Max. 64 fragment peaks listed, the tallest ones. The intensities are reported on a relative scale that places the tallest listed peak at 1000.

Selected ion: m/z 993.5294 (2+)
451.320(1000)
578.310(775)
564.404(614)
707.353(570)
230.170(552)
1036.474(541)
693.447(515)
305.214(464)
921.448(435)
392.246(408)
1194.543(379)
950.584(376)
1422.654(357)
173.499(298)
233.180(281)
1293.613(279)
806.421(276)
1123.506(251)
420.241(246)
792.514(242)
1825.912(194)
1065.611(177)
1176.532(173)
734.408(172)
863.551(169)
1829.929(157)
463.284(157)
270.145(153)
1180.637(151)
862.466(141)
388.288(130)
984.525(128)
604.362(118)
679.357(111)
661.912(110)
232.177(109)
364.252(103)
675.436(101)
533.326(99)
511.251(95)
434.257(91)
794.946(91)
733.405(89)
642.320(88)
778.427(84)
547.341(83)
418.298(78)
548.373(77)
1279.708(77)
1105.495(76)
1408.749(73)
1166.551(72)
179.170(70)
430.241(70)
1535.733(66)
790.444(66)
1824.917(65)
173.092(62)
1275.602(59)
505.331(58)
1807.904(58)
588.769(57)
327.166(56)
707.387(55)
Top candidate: [TMTpro]-SADEVDDSAVELK[TMTpro], 0.99
Molecular formula: C72[13C]14H142N16[15N]4O32
Monoisotopic mass: 1985.0450 Da
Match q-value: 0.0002
Fragment ions: 305.214 [cleaved tag], 364.252 [a1], 392.246 [b1], 451.320 [y1], 463.284 [b2], 564.404 [y2], 578.310 [b3], 675.436 [y3-H2O], 679.357 [a4], 693.447 [y3], 707.353 [b4], 778.427 [a5], 792.514 [y4], 806.421 [b5], 863.551 [y5], 921.448 [b6], 950.584 [y6], 984.525 [precursor-H2O^2+], 1036.474 [b7], 1065.611 [y7], 1105.495 [b8-H2O], 1123.506 [b8], 1166.551 [a9], 1176.532 [b9-H2O], 1180.637 [y8], 1194.543 [b9], 1275.602 [b10-H2O], 1279.708 [y9], 1293.613 [b10], 1408.749 [y10], 1422.654 [b11], 1535.733 [b12]

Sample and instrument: Organism(s): Rattus norvegicus. Experimental condition: material: whole brain. Proteins were subjected to digestion with trypsin. The mass spectrometer used was Orbitrap Fusion, with HCD as the fragmentation method.